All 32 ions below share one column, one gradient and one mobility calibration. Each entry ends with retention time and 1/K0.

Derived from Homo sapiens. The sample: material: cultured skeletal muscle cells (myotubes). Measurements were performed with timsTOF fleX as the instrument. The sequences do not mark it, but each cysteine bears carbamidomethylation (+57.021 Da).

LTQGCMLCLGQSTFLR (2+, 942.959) RT 39.8 min; 1/K0 = 1.036
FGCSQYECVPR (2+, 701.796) RT 17.7 min; 1/K0 = 0.883
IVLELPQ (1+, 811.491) RT 37.6 min; 1/K0 = 1.199
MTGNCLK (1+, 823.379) RT 8.7 min; 1/K0 = 1.204
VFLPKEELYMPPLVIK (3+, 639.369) RT 45.4 min; 1/K0 = 0.861
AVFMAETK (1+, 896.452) RT 14.9 min; 1/K0 = 1.250
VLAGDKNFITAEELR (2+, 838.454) RT 26.5 min; 1/K0 = 1.013
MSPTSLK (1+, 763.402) RT 10.9 min; 1/K0 = 1.143
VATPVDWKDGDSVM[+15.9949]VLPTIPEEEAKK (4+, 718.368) RT 33.9 min; 1/K0 = 0.877
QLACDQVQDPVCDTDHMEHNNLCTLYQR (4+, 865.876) RT 27.3 min; 1/K0 = 0.919
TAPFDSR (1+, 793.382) RT 10.3 min; 1/K0 = 1.158
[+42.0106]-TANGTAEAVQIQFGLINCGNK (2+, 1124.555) RT 47.1 min; 1/K0 = 1.190
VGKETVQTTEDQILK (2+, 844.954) RT 19.0 min; 1/K0 = 0.983
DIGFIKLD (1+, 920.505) RT 40.3 min; 1/K0 = 1.265
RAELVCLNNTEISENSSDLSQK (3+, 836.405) RT 25.3 min; 1/K0 = 0.871
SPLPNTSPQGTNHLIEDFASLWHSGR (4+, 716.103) RT 47.2 min; 1/K0 = 0.862
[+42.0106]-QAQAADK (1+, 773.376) RT 3.9 min; 1/K0 = 1.128
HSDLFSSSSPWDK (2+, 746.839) RT 24.1 min; 1/K0 = 0.926
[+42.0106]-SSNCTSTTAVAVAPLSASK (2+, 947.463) RT 29.0 min; 1/K0 = 1.135
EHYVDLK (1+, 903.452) RT 10.1 min; 1/K0 = 1.248
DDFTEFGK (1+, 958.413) RT 21.5 min; 1/K0 = 1.274
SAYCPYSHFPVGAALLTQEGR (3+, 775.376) RT 35.4 min; 1/K0 = 0.947
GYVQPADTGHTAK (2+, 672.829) RT 8.0 min; 1/K0 = 0.912
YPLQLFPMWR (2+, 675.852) RT 51.5 min; 1/K0 = 0.873
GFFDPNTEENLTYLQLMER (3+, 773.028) RT 51.8 min; 1/K0 = 0.902
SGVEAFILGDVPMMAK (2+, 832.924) RT 50.6 min; 1/K0 = 0.982
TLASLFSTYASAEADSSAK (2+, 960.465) RT 40.2 min; 1/K0 = 1.055
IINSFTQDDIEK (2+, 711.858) RT 22.8 min; 1/K0 = 0.908
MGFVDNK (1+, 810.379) RT 13.0 min; 1/K0 = 1.183
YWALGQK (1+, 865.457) RT 18.8 min; 1/K0 = 1.230
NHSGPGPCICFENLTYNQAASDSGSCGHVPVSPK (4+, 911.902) RT 28.9 min; 1/K0 = 0.973
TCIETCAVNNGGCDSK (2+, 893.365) RT 11.9 min; 1/K0 = 1.002